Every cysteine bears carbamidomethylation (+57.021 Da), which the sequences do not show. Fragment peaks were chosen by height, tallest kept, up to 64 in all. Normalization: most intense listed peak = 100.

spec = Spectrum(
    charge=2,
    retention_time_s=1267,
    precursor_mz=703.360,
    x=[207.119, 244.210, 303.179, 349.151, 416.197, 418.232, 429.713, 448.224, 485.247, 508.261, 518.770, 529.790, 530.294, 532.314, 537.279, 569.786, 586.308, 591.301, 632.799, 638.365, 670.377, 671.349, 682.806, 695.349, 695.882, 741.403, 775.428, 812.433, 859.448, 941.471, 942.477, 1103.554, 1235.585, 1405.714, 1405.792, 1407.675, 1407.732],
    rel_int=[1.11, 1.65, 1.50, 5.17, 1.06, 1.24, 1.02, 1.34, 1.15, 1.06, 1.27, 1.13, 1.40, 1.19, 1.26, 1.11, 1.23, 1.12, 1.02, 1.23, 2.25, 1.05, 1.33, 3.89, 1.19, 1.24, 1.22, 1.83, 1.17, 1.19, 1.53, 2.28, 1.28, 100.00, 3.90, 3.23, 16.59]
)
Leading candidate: AYNVEAARVEQR
Match probability: 0.85
Alternative assignments: something else (prob. 0.15)
PTMs: none
Calculated mass: 1404.7110 Da
Matched intensity: 10%
Neutral mass: 1404.705 Da
Specificity: one end was not made by the enzyme
Residues the ladder does not order: A1-Y2, E5-E10, Q11-R12
Annotated peaks: y2+ (303.179); y10++ (586.308); b3+ (349.151); b4+ (448.224); b10+ (1103.554); y6-NH3+ (741.403); y7-NH3+ (812.433); y8-NH3+ (941.471); b8-NH3++ (429.713)

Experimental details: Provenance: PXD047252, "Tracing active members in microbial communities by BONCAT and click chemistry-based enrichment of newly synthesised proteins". The study's record names Saccharomyces cerevisiae and Escherichia coli str. K-12 substr. W3110. The sample: extract: newly synthesised protein eluate (amino acid-blocked streptavidin beads). Digestion: trypsin. Instrument = Bruker Daltonics timsTOF series.